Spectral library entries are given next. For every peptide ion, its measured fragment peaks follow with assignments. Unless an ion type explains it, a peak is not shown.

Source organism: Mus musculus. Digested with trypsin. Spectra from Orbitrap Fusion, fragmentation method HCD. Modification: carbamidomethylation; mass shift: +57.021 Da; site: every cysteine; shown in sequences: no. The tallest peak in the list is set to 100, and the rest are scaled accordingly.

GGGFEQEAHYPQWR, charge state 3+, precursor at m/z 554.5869
110.071   12.7 = imm. H, 115.050   15.1 = b2,
120.081   91.4 = imm. F, 136.076   23.0 = imm. Y,
159.091   3.1 = imm. W, 172.072   6.9 = b3,
175.119   10.6 = y1, 177.102   30.9 = int GF-CO,
205.096   6.9 = int GF, 209.103   4.7 = int AH,
240.097   8.9 = int EQ-H2O, 249.123   5.1 = int FE-CO,
258.108   6.9 = int EQ, 277.119   4.2 = int FE,
301.132   4.2 = b4-H2O, 338.146   3.7 = int EAH,
361.199   5.0 = y2, 372.169   3.4 = int AHY,
443.719   11.1 = y6 2+, 479.242   5.9 = y7 2+,
489.255   3.7 = y3, 534.752   5.2 = y8-H2O 2+,
543.758   7.7 = y8 2+, 586.310   100.0 = y4,
598.784   16.5 = y9-H2O 2+, 599.278   28.7 = y9-NH3 2+,
607.789   11.0 = y9 2+, 663.304   23.5 = y10-H2O 2+,
672.309   25.8 = y10 2+, 732.347   3.4 = y5-NH3,
745.844   7.6 = y11 2+, 749.374   56.6 = y5,
758.314   7.2 = b8-H2O, 886.431   29.6 = y6,
957.466   20.6 = y7, 1086.511   11.9 = y8
Assignment confidence: 0.99

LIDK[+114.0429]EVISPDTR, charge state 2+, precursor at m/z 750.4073
175.119   20.6 = y1, 199.181   36.6 = a2,
227.175   13.4 = b2, 276.167   85.7 = y2,
471.256   12.6 = int IDK[+114.0429], 488.244   26.4 = y4,
575.278   71.7 = y5, 584.343   12.2 = b4,
586.281   20.5 = int DK[+114.0429]EV, 688.363   82.2 = y6,
713.391   13.2 = b5, 787.433   75.7 = y7,
812.452   17.0 = b6, 916.478   100.0 = y8,
1273.634   53.3 = y10
Assignment confidence: 0.99

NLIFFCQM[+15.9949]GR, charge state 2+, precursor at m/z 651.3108
120.081   10.0 = imm. F, 175.119   3.0 = y1,
199.180   2.7 = int LI-CO, 200.139   73.8 = a2,
227.175   1.6 = int LI, 228.134   51.7 = b2,
232.140   4.3 = y2, 233.164   5.6 = int IF-CO,
261.159   3.7 = int IF, 267.150   2.5 = int FF-CO,
289.097   1.3 = int CQ, 295.143   1.0 = int FF,
308.106   1.1 = int FC, 313.223   2.8 = a3,
323.208   2.9 = b3-H2O, 324.193   2.2 = b3-NH3,
334.138   1.7 = y5 2+, 341.218   30.0 = b3,
379.174   2.1 = y3, 407.672   3.4 = y6 2+,
481.207   2.6 = y7 2+, 488.286   1.8 = b4,
507.236   5.3 = y4, 603.267   13.6 = y5-CH4SO,
667.265   17.5 = y5, 750.336   33.9 = y6-CH4SO,
814.334   36.9 = y6, 897.404   100.0 = y7-CH4SO,
961.402   68.5 = y7, 1010.489   41.9 = y8-CH4SO,
1074.487   25.0 = y8
Assignment confidence: 0.99

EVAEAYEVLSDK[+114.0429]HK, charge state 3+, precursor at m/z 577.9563
102.055   20.9 = a1, 129.102   41.0 = y1-H2O,
136.075   66.2 = imm. Y, 147.112   34.7 = y1,
201.123   93.0 = a2, 211.107   14.9 = b2-H2O,
229.118   22.8 = b2, 272.124   28.5 = int AEA,
282.146   18.1 = b3-H2O, 284.171   14.4 = y2,
364.150   30.7 = int EAY, 392.183   12.8 = int YEV,
470.763   10.8 = y7 2+, 526.301   27.0 = y3,
535.285   20.1 = y8 2+, 616.822   22.2 = y9 2+,
617.323   23.0 = y9 2+ M+1, 641.332   15.9 = y4,
652.337   40.7 = y10 2+, 707.848   12.3 = y11-H2O 2+,
716.858   14.8 = y11 2+, 717.359   15.3 = y11 2+ M+1,
728.366   93.0 = y5, 752.377   28.3 = y12 2+,
841.452   100.0 = y6, 922.498   19.6 = y7-H2O,
923.489   13.5 = y7-NH3, 940.523   68.3 = y7,
1069.567   48.3 = y8, 1232.632   14.0 = y9
Assignment confidence: 0.99

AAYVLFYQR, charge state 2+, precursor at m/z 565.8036
115.086   6.2 = a2, 120.081   2.8 = imm. F,
136.076   69.4 = imm. Y, 143.081   6.0 = b2,
175.119   8.5 = y1, 185.165   1.9 = int VL-CO,
207.113   2.4 = int AY-CO, 213.159   1.5 = int VL,
233.164   1.7 = int LF-CO, 235.108   3.3 = int AY,
235.144   19.6 = int YV-CO, 261.159   1.9 = int LF,
263.139   8.4 = int YV, 286.151   4.7 = y2-NH3,
292.127   2.1 = int YQ, 303.176   3.8 = y2,
306.145   28.4 = b3, 334.176   2.5 = int AYV,
376.222   1.3 = int YVL, 377.219   5.7 = a4,
405.213   5.6 = b4, 447.259   1.1 = int AYVL,
449.213   3.8 = y3-NH3, 466.241   15.0 = y3,
596.283   3.1 = y4-NH3, 613.309   53.6 = y4,
709.361   2.8 = y5-NH3, 726.393   100.0 = y5,
808.438   1.0 = y6-NH3, 825.462   47.4 = y6,
988.526   22.3 = y7, 1059.563   2.7 = y8
Assignment confidence: 0.99